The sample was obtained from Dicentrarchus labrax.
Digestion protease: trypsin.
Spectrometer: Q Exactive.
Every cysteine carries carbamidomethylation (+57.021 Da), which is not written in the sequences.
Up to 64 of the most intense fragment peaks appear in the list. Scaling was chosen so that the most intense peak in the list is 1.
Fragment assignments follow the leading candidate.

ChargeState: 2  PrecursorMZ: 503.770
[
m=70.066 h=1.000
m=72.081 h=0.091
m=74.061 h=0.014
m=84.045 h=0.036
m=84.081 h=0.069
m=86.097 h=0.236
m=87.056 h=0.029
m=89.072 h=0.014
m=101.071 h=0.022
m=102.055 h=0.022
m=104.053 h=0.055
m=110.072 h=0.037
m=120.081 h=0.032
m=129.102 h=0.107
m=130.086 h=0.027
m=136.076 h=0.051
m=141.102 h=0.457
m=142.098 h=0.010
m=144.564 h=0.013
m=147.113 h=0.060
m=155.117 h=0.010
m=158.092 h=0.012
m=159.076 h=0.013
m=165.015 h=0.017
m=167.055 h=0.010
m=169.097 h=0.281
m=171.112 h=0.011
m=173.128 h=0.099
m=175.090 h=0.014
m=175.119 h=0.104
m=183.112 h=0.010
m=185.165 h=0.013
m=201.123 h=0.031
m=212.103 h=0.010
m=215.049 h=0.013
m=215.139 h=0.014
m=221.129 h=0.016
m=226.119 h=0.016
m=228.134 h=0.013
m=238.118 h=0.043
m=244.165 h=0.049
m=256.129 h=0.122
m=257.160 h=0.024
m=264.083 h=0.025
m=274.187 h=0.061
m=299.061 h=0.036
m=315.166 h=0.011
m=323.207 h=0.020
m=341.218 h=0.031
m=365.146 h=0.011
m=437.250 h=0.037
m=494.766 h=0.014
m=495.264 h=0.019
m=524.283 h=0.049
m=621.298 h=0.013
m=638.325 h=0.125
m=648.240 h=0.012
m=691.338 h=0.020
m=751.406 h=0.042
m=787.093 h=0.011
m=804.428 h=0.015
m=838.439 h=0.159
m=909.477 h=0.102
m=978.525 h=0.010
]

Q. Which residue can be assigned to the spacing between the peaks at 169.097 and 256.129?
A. The distance between the peaks is 87.032, which fits the residue mass of serine (S), 87.032.

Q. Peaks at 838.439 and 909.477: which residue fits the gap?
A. Observed 71.038, residue mass 71.037, matched to alanine (A).

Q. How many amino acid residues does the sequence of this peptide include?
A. Peptide length = 9 residues.

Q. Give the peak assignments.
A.
- 175.119: y1
- 274.187: y2
- 437.250: y3
- 524.283: y4
- 638.325: y5
- 751.406: y6
- 838.439: y7
- 909.477: y8
- 169.097: b2
- 256.129: b3
- 158.092: y1-NH3
- 257.160: y2-NH3
- 621.298: y5-NH3
- 238.118: b3-H2O
- 141.102: a2
- 228.134: a3
- 494.766: parent-H2O++
- 159.076: internal AS
- 173.128: internal SL-CO
- 183.112: internal SL-H2O
- 201.123: internal SL
- 315.166: internal SLN
- 365.146: internal NSY
- 70.066: immonium P
- 72.081: immonium V
- 86.097: immonium L/I
- 87.056: immonium N
- 136.076: immonium Y

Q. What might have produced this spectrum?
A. PASLNSYVR
Chance of being right: 99%

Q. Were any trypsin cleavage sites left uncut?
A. No missed cleavages.

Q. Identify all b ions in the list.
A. b2 and b3.

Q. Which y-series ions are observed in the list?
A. y1, y2, y3, y4, y5, y6, y7 and y8.

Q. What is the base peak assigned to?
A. The ion immonium P accounts for m/z 70.066: the immonium ion of proline.